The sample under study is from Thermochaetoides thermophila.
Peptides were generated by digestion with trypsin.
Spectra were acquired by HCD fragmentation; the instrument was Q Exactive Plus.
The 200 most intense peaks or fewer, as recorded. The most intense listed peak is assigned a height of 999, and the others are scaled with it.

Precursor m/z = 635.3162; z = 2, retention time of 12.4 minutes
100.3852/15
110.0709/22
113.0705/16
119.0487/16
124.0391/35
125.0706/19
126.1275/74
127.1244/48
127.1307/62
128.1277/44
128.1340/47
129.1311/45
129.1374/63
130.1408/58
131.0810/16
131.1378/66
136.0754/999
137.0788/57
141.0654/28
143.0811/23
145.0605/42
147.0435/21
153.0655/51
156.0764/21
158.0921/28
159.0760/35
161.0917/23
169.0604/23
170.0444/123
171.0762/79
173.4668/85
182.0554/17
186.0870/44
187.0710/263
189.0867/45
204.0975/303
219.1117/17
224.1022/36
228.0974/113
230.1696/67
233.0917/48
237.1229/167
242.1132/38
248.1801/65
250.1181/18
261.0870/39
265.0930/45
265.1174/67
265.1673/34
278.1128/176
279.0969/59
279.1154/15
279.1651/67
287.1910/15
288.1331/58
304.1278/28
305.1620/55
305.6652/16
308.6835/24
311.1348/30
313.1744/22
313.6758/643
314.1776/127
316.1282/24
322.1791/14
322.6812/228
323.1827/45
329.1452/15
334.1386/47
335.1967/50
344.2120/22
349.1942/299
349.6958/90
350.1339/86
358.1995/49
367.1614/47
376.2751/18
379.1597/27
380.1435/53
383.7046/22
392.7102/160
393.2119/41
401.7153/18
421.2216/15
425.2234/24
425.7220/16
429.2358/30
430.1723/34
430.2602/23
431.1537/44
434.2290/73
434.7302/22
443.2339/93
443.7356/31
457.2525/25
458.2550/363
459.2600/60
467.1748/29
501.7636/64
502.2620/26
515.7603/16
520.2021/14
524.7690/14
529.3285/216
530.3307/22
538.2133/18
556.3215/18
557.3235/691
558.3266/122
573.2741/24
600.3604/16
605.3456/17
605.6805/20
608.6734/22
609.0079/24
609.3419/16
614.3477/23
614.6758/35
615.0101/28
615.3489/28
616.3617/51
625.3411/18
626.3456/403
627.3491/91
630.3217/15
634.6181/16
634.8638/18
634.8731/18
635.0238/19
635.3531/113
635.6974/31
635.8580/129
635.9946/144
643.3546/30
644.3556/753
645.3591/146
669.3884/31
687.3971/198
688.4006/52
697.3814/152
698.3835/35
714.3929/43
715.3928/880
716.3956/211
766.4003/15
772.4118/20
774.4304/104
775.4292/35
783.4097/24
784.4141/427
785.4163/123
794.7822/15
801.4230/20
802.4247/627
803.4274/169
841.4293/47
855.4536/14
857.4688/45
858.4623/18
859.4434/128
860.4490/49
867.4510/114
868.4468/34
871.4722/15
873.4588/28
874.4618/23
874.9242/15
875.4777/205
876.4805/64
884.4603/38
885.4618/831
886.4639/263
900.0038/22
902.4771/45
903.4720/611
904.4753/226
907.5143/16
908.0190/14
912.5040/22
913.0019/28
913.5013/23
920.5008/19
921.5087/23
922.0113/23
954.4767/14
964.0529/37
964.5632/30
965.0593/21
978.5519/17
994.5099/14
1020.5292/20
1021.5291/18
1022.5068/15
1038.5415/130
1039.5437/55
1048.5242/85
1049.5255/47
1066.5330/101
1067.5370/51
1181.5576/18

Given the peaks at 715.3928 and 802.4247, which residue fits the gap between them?
Delta = 87.0319; match: serine (S) (residue mass 87.0320).

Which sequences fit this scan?
[+229.1629]-GGNVSASTYNA - confident, 99%

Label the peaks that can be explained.
136.0754 immonium Y | 715.3928 b6 | 885.4618 b8-H2O | 644.3556 b5 | 557.3235 b4 | 802.4247 b7 | 903.4720 b8 | 784.4141 b7-H2O | 626.3456 b5-H2O | 458.2550 b3 | 204.0975 y2 | 187.0710 y2-NH3 | 886.4639 b8-H2O iso1 | 904.4753 b8 iso1 | 529.3285 a4 | 716.3956 b6 iso1 | 875.4777 a8 | 687.3971 a6 | 278.1128 internal-YN | 803.4274 b7 iso1 | 237.1229 internal-TY-CO | 697.3814 b6-H2O | 645.3591 b5 iso1 | 1038.5415 a9 | 785.4163 b7-H2O iso1 | 558.3266 b4 iso1 | 774.4304 a7 | 1066.5330 b9 | 627.3491 b5-H2O iso1 | 350.1339 y3-NH3 | 1048.5242 b9-H2O | 171.0762 internal-ST-H2O | 126.1275 reporter | 230.1696 whole tag | 265.1174 internal-TY | 131.1378 reporter | 876.4805 a8 iso1 | 129.1374 reporter | 127.1307 reporter | 459.2600 b3 iso1 | 130.1408 reporter | 137.0788 immonium Y iso1 | 1039.5437 a9 iso1 | 688.4006 a6 iso1 | 1067.5370 b9 iso1 | 616.3617 a5 | 127.1244 reporter | 128.1340 reporter | 1049.5255 b9-H2O iso1 | 367.1614 y3 | 129.1311 reporter | 189.0867 internal-ST | 128.1277 reporter | 186.0870 y2-H2O | 159.0760 internal-SA | 775.4292 a7 iso1 | 698.3835 b6-H2O iso1 | 141.0654 internal-SA-H2O | 379.1597 internal-TYN | 161.0917 internal-ST-CO | 430.2602 a3 | 530.3307 a4 iso1 | 344.2120 b2 | 250.1181 internal-YN-CO | 538.2133 y5-NH3 | 131.0810 internal-SA-CO | 287.1910 b1 | 279.1154 internal-YN iso1

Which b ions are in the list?
b1, b2, b3, b4, b5, b6, b7, b8 and b9.